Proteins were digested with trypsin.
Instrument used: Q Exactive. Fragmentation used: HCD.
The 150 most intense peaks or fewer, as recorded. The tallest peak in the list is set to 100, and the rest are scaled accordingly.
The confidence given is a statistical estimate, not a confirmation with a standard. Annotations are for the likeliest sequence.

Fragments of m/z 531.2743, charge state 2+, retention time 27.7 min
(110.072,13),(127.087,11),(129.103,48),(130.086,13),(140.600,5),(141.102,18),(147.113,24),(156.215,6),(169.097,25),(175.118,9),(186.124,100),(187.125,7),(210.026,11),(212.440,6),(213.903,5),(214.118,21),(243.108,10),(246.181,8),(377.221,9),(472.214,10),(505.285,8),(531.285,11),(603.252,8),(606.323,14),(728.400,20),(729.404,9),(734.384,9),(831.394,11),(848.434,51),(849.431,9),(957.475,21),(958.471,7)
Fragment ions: 147.113 y1 +K | 246.181 y2 +V | 377.221 y3 +M | 505.285 y4 +Q | 606.323 y5 +T | 734.384 y6 +Q | 848.434 y7 +N | 214.118 b2 +NV | 129.103 y1-H2O | 130.086 y1-NH3 | 831.394 y7-NH3 | 186.124 a2 | 243.108 int(NQ) | 472.214 int(NQTQ) | 187.125 a2 M+1 | 849.431 y7 M+1
Sequence: NVNQTQMVK
Confidence in the match: 99%
Modifications: none | Error: +0.5 ppm | Observed mass: 1060.534 Da